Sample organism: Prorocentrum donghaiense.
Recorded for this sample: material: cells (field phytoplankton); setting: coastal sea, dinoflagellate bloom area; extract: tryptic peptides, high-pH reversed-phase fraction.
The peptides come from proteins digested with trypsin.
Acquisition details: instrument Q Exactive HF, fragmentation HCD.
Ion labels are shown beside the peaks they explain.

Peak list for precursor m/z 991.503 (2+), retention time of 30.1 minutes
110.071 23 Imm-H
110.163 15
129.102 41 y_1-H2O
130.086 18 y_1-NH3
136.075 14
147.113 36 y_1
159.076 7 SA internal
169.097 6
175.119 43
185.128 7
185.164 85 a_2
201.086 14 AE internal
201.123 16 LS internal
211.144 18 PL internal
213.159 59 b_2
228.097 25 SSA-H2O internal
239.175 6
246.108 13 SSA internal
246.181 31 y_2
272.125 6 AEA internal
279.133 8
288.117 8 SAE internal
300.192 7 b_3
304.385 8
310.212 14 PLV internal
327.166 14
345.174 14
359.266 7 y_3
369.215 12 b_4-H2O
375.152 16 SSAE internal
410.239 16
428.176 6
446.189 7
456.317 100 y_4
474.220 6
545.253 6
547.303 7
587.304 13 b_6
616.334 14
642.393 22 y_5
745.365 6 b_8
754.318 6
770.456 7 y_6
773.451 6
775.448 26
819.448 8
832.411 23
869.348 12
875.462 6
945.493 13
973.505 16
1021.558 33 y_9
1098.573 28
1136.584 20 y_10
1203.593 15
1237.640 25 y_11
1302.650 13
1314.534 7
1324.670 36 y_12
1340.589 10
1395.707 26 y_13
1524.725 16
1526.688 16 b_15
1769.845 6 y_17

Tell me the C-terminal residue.
K (lysine).

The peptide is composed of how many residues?
Length: 19 residues.

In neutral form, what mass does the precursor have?
1980.991 Da, where the mass equals 2 times (m/z − 1.00728).

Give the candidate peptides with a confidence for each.
VLSSAEASTDGGHQWPLVK (0.99)

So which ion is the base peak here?
At m/z 456.317 the ion is y_4, which denotes the last 4 residues (PLVK), charge 1+.

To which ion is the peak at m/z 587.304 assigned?
m/z 587.304 is due to b_6, that is, the first 6 residues (VLSSAE), charge 1+.